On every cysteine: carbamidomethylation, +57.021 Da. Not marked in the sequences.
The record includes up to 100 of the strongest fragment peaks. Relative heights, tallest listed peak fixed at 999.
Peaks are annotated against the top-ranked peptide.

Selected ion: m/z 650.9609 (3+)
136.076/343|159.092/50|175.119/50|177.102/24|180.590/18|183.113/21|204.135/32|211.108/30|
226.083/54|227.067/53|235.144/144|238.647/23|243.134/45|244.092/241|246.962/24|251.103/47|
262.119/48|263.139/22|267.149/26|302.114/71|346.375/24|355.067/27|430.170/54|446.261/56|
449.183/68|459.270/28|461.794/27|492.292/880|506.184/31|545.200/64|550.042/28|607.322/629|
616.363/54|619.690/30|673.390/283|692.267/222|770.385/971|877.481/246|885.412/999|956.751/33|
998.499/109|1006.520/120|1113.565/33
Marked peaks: 175.119 is y1 +R; 492.292 is y4 +GFI; 607.322 is y5 +D; 770.385 is y6 +Y; 885.412 is y7 +D; 998.499 is y8 +L; 244.092 is b2 +DQ; 430.170 is b3 +W; 545.200 is b4 +D; 692.267 is b5 +F; 226.083 is b2-H2O; 227.067 is b2-NH3; 262.119 is int(FN); 302.114 is int(WD); 449.183 is int(WDF); 136.076 is immonium Y; 159.092 is immonium W
Best hit: DQWDFFNLDYDGFIR
Match confidence: firm, 99%
Mods: none | Calculated mass: 1949.8584 Da | Share of listed intensity explained: 77% | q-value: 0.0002 | Neutral mass: 1949.861 Da | Order taken from the database: D1-Q2, F6-N7, G12-I14

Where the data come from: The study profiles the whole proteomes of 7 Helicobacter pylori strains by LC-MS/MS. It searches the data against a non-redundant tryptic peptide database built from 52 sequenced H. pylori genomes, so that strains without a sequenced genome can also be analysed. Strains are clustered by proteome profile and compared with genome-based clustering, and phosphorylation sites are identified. Experimental condition: organism: Helicobacter pylori. Peptides were generated by digestion with trypsin.